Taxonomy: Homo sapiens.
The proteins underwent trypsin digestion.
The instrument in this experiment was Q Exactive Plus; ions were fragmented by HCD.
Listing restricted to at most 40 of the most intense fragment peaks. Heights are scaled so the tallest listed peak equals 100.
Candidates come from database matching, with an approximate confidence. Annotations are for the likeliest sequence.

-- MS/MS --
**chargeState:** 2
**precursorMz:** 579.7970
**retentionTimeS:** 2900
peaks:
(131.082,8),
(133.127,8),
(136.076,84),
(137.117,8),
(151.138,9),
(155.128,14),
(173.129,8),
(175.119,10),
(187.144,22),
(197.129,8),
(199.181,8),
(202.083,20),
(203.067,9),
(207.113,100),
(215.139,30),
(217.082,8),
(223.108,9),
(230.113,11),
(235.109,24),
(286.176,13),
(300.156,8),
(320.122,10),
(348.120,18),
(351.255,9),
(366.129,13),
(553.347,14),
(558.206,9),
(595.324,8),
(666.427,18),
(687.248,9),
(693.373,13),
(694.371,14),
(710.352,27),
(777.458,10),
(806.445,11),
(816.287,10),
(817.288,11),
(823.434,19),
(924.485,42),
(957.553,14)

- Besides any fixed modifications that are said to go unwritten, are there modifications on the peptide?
  Yes, the following: a SILAC label on K10.

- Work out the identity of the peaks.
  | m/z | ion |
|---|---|
| 151.138 | y1 +K[+4.0251] |
| 351.255 | y3 +SL |
| 595.324 | y5 +DE |
| 710.352 | y6 +D |
| 823.434 | y7 +L |
| 924.485 | y8 +T |
| 235.109 | b2 +SF |
| 133.127 | y1-H2O |
| 207.113 | a2 |

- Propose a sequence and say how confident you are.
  {"SFTLDDESLK[+4.0251]": "firm"}

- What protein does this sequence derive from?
  Proline and serine-rich protein 2 (PROSER2, Q86WR7), residues 43 to 52.

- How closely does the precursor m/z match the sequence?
  The deviation from the calculated m/z of 579.7950 is +3.5 ppm.

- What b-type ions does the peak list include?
  b2.